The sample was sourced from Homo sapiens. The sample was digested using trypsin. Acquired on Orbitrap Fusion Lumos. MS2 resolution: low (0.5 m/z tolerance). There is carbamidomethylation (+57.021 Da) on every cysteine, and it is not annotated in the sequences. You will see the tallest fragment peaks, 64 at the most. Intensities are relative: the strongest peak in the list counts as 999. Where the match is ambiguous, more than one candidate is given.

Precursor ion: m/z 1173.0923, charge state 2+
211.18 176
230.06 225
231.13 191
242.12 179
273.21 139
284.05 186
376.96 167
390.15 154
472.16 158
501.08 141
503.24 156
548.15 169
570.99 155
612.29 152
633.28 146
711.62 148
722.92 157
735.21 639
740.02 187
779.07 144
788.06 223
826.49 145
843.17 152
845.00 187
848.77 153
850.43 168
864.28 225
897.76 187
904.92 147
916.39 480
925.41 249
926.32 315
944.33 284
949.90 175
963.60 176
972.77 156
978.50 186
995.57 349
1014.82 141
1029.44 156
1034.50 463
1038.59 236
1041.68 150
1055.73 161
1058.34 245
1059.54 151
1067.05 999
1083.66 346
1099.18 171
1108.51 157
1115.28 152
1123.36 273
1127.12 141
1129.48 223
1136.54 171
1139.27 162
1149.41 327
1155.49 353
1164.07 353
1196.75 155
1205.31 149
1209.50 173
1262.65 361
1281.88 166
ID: VLGPELSSYHLDGLEPATQYR
Match probability: 90%
Modified residues: none; Formula: C105H161N27O34; Theoretical neutral mass: 2344.1699 Da; Mass error: +0.1 ppm; Explained intensity: 32%; Backbone bonds with an ion: 8 of 20
Identified fragments:
  735.21 y6
  864.28 y7
  1034.50 y9
  1149.41 y10
  1262.65 y11
  925.41 y16 2+
  1038.59 y18 2+
  1067.05 y19 2+
  1083.66 b10
  1196.75 b11
  242.12 a3
  1164.07 precursor-H2O 2+